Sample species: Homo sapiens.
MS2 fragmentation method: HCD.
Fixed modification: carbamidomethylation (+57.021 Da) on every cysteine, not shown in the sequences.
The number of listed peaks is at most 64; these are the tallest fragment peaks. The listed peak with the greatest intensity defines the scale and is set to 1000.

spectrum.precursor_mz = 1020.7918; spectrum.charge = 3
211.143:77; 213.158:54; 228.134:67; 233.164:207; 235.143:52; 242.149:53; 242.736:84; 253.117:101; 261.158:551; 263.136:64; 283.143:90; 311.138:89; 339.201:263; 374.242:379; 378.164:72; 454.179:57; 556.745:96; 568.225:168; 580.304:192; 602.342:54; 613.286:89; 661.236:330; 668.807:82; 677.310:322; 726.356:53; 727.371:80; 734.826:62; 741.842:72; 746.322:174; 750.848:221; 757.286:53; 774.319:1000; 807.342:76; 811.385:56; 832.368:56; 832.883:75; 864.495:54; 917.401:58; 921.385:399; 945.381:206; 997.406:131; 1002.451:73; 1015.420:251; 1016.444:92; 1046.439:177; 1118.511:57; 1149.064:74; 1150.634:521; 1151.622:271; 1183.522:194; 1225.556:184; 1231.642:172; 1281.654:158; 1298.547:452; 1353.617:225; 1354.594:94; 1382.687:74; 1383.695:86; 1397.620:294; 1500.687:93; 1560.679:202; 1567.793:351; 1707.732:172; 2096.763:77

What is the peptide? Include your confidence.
{"YDNMHIPGSPLQFYVDYVNCGHVTAY": "99%"}

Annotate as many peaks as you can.
253.12 -> y2, 807.34 -> y7, 921.39 -> y8, 1183.52 -> y10, 1298.55 -> y11, 1397.62 -> y12, 1560.68 -> y13, 1707.73 -> y14, 661.24 -> b5, 774.32 -> b6, 1015.42 -> b9, 556.75 -> b10^2, 1225.56 -> b11, 613.29 -> b11^2, 1353.62 -> b12, 677.31 -> b12^2, 1500.69 -> b13, 750.85 -> b13^2, 832.37 -> b14^2, 1002.45 -> y9-H2O, 757.29 -> b6-NH3, 997.41 -> b9-H2O, 668.81 -> b12-NH3^2, 741.84 -> b13-H2O^2, 1118.51 -> b19-H2O^2, 746.32 -> a6, 211.14 -> internal IP, 235.14 -> internal YV-CO, 242.15 -> internal LQ, 263.14 -> internal YV, 283.14 -> internal FY-CO, 311.14 -> internal FY, 339.20 -> internal PLQ, 378.16 -> internal YVD, 580.30 -> internal PGSPLQ

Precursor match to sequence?
The calculated value is m/z 1020.7933, and the resulting error is -1.5 ppm.

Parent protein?
Filamin-A (FLNA, P21333), residues 1846 to 1871.

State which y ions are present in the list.
y2, y7, y8, y10, y11, y12, y13 and y14.